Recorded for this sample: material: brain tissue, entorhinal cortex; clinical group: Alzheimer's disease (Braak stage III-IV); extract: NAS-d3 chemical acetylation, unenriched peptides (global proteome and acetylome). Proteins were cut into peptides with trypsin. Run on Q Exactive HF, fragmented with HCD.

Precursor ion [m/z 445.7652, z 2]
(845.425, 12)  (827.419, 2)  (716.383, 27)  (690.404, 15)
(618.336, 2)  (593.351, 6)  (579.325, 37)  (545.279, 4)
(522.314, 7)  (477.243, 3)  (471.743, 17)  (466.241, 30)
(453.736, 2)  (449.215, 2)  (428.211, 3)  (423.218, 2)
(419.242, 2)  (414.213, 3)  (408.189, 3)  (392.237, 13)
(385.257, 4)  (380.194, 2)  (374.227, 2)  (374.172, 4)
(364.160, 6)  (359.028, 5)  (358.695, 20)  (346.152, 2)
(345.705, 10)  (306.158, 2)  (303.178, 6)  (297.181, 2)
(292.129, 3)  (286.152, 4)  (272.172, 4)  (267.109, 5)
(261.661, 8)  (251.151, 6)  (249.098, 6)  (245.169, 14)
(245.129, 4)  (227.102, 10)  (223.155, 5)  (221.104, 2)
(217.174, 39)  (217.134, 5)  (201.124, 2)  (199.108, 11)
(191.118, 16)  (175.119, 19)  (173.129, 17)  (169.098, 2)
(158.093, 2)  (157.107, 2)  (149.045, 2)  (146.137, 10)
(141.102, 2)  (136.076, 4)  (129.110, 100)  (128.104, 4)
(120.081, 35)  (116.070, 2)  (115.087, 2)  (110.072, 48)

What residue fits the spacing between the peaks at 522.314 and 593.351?
Spacing 71.037 -> alanine (A), residue mass 71.037.

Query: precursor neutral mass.
The m/z less the proton mass (1.00728), all multiplied by 2, is 889.516 Da.

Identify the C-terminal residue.
It is arginine (R).

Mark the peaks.
175.119 -> y1+ +R, 272.172 -> y2+ +P, 385.257 -> y3+ +L, 522.314 -> y4+ +H, 261.661 -> y4++, 593.351 -> y5+ +A, 297.181 -> y5++, 690.404 -> y6+ +P, 345.705 -> y6++, 201.124 -> b2+ +SL, 157.107 -> y1-H2O+, 158.093 -> y1-NH3+, 173.129 -> a2+, 306.158 -> PAH internal, 419.242 -> LPAH internal, 110.072 -> H immonium

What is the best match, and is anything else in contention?
SLPAHLPR
Certainty: almost certain, 99%

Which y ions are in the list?
y1, y2, y3, y4, y5 and y6.

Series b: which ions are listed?
b2.